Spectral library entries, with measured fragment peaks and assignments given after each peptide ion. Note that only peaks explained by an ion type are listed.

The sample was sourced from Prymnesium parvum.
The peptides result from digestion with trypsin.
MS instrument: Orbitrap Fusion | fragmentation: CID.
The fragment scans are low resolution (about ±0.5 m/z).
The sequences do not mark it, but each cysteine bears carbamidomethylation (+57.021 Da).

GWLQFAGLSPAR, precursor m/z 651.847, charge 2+
[244.1,13] b2
[343.1,56] y3
[357.2,9] b3
[430.3,100] y4
[431.2,20] y4 13C
[485.2,8] b4
[530.3,6] y10(2+)
[543.5,8] y5
[600.4,41] y6
[601.3,6] y6 13C
[632.3,16] b5
[633.4,4] b5 13C
[642.8,17] precursor-H2O(2+)
[671.4,29] y7
[672.6,4] y7 13C
[703.4,19] b6
[704.4,7] b6 13C
[818.6,30] y8
[819.5,15] y8 13C
[856.4,11] b8-NH3
[873.5,64] b8
[874.3,11] b8 13C
[942.5,5] b9-H2O
[946.6,19] y9
[947.5,5] y9 13C
[960.5,38] b9
[961.4,16] b9 13C
Probability: 99%

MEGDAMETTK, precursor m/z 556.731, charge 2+
[233.0,21] a2
[261.1,40] b2
[349.2,5] y3
[433.1,7] b4
[478.3,11] y4
[504.3,9] b5
[547.7,35] precursor-H2O(2+)
[609.3,11] y5
[680.4,18] y6
[852.4,100] y8
[981.5,12] y9
[982.3,5] y9 13C
Probability: 99%